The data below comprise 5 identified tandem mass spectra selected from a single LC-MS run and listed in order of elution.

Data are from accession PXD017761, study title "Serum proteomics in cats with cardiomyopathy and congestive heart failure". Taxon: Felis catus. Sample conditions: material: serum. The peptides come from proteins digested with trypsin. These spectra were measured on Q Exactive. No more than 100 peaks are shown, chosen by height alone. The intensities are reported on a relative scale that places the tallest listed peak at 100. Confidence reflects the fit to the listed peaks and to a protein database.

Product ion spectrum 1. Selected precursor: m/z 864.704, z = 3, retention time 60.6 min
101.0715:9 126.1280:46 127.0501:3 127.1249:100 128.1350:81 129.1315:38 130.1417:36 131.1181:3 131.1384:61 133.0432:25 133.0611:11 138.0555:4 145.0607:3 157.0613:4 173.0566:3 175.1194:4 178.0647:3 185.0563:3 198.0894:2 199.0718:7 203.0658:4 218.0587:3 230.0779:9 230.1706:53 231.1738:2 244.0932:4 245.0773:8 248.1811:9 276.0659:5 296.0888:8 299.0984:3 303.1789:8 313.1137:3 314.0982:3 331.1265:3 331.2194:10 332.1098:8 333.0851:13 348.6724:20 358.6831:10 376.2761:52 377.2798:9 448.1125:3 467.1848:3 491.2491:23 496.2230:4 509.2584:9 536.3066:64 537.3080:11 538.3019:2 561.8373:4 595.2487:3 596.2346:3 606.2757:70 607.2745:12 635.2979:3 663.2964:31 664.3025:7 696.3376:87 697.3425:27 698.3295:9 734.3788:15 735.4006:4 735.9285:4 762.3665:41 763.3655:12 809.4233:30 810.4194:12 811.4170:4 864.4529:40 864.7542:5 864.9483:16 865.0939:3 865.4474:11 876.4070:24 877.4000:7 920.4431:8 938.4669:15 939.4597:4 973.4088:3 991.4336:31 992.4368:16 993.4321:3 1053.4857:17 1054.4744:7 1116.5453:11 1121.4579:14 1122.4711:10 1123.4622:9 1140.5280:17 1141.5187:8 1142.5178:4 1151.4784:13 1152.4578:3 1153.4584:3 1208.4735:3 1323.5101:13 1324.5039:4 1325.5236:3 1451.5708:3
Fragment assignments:
mz,ion
101.0715,imm(Q)
126.1280,reporter ion
127.1249,reporter ion
128.1350,reporter ion
129.1315,reporter ion
130.1417,reporter ion
131.1384,reporter ion
133.0432,imm(C(cam))
145.0607,internal-N[+0.9840]G-28
173.0566,internal-N[+0.9840]G
185.0563,internal-SD-18
203.0658,internal-SD
218.0587,internal-C[+57.0215]G
230.0779,internal-ND
230.1706,intact tag
231.1738,intact tag isotope
244.0932,internal-DQ
245.0773,internal-DE
276.0659,internal-C[+57.0215]N[+0.9840]
313.1137,internal-DQS-18
314.0982,internal-SDE-18
331.1265,internal-DQS
331.2194,b(1)
332.1098,internal-SDE
333.0851,internal-C[+57.0215]N[+0.9840]G
348.6724,y(3)^2+
376.2761,y(1)
377.2798,y(1) isotope
448.1125,internal-DC[+57.0215]GD
491.2491,b(2)
536.3066,y(2)
537.3080,y(2) isotope
606.2757,b(3)
607.2745,b(3) isotope
635.2979,a(4)
663.2964,b(4)
664.3025,b(4) isotope
696.3376,y(3)
697.3425,y(3) isotope
762.3665,b(5)
763.3655,b(5) isotope
809.4233,y(4)
810.4194,y(4) isotope
811.4170,y(4) 2nd isotope
876.4070,b(6)
920.4431,y(5)-18
938.4669,y(5)
991.4336,b(7)
992.4368,b(7) isotope
993.4321,b(7) 2nd isotope
1053.4857,y(6)
1140.5280,y(7)
1151.4784,b(8)
1208.4735,b(9)
1323.5101,b(10)
1324.5039,b(10) isotope
1451.5708,b(11)
Candidate: [+229.1629]-TC[+57.0215]N[+0.9840]GVNDC[+57.0215]GDQSDELC[+57.0215]C[+57.0215]K[+229.1629] isolated at M+1
Estimated probability: 90%
Backbone bonds with an ion: 17 of 17; Source protein: Acrosin (CFI, A0ABI7ZBP8)

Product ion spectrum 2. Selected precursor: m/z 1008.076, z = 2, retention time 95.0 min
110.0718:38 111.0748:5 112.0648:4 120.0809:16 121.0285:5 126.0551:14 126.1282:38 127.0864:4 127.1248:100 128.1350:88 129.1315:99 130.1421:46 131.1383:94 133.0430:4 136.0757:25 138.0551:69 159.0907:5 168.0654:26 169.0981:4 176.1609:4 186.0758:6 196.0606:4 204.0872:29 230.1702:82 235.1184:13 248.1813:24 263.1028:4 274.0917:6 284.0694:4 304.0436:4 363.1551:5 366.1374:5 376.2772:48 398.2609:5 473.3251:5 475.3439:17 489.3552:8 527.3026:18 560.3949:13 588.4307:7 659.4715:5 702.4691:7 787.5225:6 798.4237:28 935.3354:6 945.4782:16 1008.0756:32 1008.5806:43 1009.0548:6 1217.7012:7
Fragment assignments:
mz,ion
120.0809,imm(F)
126.1282,reporter ion
127.1248,reporter ion
128.1350,reporter ion
129.1315,reporter ion
130.1421,reporter ion
131.1383,reporter ion
159.0907,imm(W)
230.1702,intact tag
376.2772,y(1)
398.2609,b(2)
489.3552,y(2)
527.3026,b(3)
560.3949,y(3)
659.4715,y(4)
787.5225,y(5)
798.4237,b(6)
945.4782,b(7)
1008.0756,precursor^2+
1008.5806,precursor^2+ isotope
1217.7012,y(8)
Candidate: [+229.1629]-PAEVGDFPWQVAIK[+229.1629]
Estimated probability: 99%
Backbone bonds with an ion: 9 of 13; Source protein: Acrosin (CFI, A0ABI7ZBP8)

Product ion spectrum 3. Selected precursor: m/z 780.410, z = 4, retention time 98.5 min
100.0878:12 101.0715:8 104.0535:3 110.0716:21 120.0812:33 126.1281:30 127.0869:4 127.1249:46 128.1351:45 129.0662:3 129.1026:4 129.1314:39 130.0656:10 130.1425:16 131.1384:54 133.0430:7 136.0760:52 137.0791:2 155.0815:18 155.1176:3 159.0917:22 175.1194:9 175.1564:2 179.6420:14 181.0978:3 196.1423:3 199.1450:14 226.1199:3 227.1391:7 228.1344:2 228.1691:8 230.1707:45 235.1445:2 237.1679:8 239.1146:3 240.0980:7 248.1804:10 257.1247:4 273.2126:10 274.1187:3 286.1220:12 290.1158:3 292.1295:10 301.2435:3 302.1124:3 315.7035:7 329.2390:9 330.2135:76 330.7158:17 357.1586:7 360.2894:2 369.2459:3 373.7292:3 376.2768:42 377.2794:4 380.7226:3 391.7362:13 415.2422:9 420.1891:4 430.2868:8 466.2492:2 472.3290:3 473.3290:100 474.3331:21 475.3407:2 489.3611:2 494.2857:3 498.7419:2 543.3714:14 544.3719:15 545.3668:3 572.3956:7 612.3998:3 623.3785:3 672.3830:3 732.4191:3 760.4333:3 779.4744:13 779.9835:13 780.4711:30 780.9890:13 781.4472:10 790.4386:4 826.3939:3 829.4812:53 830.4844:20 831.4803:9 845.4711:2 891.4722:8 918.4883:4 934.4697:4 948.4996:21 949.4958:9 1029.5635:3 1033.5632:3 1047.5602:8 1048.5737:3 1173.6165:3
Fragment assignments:
mz,ion
101.0715,imm(Q)
104.0535,imm(M)
126.1281,reporter ion
127.1249,reporter ion
128.1351,reporter ion
129.1314,reporter ion
130.1425,reporter ion
131.1384,reporter ion
133.0430,imm(C(cam))
136.0760,imm(Y)
137.0791,imm(Y) isotope
159.0917,imm(W)
230.1707,intact tag
237.1679,y(2)^2+
286.1220,internal-PGM
290.1158,internal-GMT
301.2435,a(1)
329.2390,b(1)
376.2768,y(1)
377.2794,y(1) isotope
420.1891,internal-YQQ
430.2868,b(2)
473.3290,y(2)
474.3331,y(2) isotope
475.3407,y(2) 2nd isotope
543.3714,b(3)
544.3719,b(3) isotope
790.4386,b(5)
948.4996,b(7)
949.4958,b(7) isotope
1029.5635,b(8)-18
1173.6165,b(10)-18
Candidate: [+229.1629]-VTISC[+57.0215]TGVGSSVYWYQQIPGMTPK[+229.1629] isolated at M+1
Estimated probability: 85%
Not ruled out: anything else [15%]
Backbone bonds with an ion: 7 of 23; Source protein: Ig lambda variable (A0A291NH71)

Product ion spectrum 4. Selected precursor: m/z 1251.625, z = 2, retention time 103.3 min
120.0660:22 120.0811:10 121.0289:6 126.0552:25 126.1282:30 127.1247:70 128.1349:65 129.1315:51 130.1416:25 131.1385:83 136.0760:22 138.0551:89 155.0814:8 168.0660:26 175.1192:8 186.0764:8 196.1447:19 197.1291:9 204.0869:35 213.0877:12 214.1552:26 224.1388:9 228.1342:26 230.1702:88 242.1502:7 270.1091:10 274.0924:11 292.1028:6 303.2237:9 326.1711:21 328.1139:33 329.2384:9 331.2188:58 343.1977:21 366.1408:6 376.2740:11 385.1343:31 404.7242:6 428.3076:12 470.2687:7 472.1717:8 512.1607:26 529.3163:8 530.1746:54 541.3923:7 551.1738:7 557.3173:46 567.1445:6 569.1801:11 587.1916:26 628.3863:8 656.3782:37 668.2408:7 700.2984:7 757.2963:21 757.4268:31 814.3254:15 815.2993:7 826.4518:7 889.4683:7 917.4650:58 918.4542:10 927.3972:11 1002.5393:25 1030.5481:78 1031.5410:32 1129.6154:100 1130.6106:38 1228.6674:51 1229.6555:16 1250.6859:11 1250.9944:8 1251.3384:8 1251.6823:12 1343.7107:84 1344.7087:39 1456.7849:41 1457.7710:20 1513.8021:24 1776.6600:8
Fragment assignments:
mz,ion
120.0660,y(1)
126.1282,reporter ion
127.1247,reporter ion
128.1349,reporter ion
129.1315,reporter ion
130.1416,reporter ion
131.1385,reporter ion
155.0814,internal-GP
213.0877,internal-PD
214.1552,internal-QI-28
228.1342,internal-VQ
230.1702,intact tag
242.1502,internal-QI
270.1091,internal-GPD
303.2237,a(1)
326.1711,internal-PEV
328.1139,internal-PDD
331.2188,b(1)
343.1977,y(3)-18
385.1343,internal-GPDD
529.3163,a(3)
530.1746,internal-PDDSD
557.3173,b(3)
628.3863,a(4)
656.3782,b(4)
757.4268,b(5)
889.4683,a(6)
917.4650,b(6)
1030.5481,b(7)
1129.6154,b(8)
1130.6106,b(8) isotope
1228.6674,b(9)
1343.7107,b(10)
1344.7087,b(10) isotope
1456.7849,b(11)
1513.8021,b(12)
Candidate: [+229.1629]-TPEVTC[+57.0215]LVVDLGPDDSDVQIT
Estimated probability: 99%
Backbone bonds with an ion: 12 of 20

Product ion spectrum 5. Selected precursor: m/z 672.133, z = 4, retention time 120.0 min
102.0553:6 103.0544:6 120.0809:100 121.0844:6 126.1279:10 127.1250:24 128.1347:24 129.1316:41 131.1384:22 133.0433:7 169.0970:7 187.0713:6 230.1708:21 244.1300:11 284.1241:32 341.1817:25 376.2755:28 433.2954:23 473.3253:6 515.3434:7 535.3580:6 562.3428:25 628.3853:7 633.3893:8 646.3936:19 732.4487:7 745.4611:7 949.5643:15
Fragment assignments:
mz,ion
102.0553,imm(E)
120.0809,imm(F)
121.0844,imm(F) isotope
126.1279,reporter ion
127.1250,reporter ion
128.1347,reporter ion
129.1316,reporter ion
131.1384,reporter ion
169.0970,internal-AP
187.0713,internal-AD
230.1708,intact tag
284.1241,internal-PAD
376.2755,y(1)
433.2954,y(2)
562.3428,y(3)
628.3853,b(4)-18
646.3936,b(4)
732.4487,y(5)
745.4611,b(5)
949.5643,b(7)
Candidate: [+229.1629]-TTLTVFGFAPADLFEIGLEGK[+229.1629] isolated at M+1
Estimated probability: 90%
Backbone bonds with an ion: 7 of 20; Source protein: Vitellogenin domain-containing protein (APOB, A0ABI7X5H2)